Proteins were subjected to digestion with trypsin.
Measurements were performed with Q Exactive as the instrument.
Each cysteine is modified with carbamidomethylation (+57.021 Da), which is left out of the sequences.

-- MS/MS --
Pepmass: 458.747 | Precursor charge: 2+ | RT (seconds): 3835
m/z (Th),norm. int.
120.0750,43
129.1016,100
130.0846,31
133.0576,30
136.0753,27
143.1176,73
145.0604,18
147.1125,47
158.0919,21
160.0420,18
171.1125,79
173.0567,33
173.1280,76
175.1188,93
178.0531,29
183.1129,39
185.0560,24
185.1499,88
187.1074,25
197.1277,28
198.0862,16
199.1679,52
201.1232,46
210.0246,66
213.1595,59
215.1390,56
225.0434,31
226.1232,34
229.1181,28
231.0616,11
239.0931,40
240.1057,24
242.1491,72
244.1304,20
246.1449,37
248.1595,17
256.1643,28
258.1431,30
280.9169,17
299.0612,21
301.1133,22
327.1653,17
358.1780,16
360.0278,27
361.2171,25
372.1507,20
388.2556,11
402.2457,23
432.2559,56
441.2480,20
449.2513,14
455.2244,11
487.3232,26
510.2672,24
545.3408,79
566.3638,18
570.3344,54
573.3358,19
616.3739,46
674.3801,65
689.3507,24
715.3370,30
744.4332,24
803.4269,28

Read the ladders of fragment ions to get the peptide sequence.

Precursor at m/z 458.747 and 2+, hence neutral mass 915.479 Da.

From the C-terminus, the y series, with water plus one proton (19.018) as its origin:
y1 175.1188: +156.1010 = R
y? 361.2171: +186.0983 = perhaps W, or S + V (order unknown)
y? 432.2559: +71.0388 = A
y? 545.3408: +113.0849 = L/I
y? 616.3739: +71.0331 = A
y? 744.4332: +128.0593 = Q
Gap between the last y ion and the whole peptide (MH+): 172.05 = perhaps D + G (order unknown)

b-ion ladder, read starting at the N-terminus, from a single proton (1.007):
b? 173.0567: +172.0494 = perhaps D + G (order unknown)
b? 301.1133: +128.0566 = Q
b? 372.1507: +71.0374 = A

These steps get as far as <172.0494>QALA<186.0983>R, leaving the gaps open. Leu and Ile weigh the same, so both are written L.

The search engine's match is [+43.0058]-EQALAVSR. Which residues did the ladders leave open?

172.0494 = [+43.0058]-E (calculated 172.048)
186.0983 = VS (calculated 186.100)
Total: 915.477 Da calculated, 915.479 Da from the precursor.

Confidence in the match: 90%
Explained peaks: a1 at 145.06 | y1-NH3 at 158.09 | b1 at 173.06 | y1 at 175.12 | b2 at 301.11 | y3 at 361.22 | b3 at 372.15 | y4 at 432.26 | y5 at 545.34 | y6 at 616.37 | y7 at 744.43